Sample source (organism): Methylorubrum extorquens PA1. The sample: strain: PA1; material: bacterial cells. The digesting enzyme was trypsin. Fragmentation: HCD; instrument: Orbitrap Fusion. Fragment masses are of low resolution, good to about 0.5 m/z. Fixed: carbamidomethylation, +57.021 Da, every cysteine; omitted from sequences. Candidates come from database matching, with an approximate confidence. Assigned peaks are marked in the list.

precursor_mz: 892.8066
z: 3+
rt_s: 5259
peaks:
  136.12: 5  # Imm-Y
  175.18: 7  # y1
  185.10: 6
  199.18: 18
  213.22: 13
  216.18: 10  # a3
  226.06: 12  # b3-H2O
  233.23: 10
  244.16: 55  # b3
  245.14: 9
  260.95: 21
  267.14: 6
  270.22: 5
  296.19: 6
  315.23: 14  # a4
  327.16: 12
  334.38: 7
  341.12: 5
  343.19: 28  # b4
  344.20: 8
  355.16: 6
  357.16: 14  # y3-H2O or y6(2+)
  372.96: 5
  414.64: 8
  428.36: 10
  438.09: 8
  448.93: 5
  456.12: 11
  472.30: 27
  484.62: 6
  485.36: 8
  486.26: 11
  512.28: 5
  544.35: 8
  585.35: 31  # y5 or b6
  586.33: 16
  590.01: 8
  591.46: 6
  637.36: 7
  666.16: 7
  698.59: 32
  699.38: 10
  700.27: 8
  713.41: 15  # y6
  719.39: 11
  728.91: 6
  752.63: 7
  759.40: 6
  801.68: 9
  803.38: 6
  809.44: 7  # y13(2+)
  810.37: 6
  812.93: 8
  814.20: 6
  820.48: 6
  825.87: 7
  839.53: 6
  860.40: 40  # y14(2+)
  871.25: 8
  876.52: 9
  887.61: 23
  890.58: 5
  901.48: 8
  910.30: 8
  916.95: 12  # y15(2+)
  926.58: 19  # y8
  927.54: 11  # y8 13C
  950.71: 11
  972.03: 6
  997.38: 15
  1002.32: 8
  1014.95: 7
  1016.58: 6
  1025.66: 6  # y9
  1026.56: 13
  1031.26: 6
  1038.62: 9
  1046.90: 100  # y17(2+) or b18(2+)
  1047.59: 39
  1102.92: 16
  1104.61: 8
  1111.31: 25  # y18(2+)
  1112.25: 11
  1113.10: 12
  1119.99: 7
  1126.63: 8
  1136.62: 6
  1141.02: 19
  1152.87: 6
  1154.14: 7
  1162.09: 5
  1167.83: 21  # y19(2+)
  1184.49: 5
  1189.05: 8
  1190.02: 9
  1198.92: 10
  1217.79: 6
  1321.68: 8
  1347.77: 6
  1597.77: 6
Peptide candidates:
  SGVVIEPYLTDQWYVNVKPLAER [0.99]
PTMs: none
Chemical formula: C124H190N30O36
Calculated monoisotopic mass: 2675.3959 Da
Precursor mass error: +0.8 ppm
From protein: Valine--tRNA ligase (valS, A0AAX3WGP4)
Protein positions: 368-390
Organism: Methylorubrum extorquens
Stretches of unproven order: S1-V3, E6-Y8, D11-Y14, N16-V17, K18-E22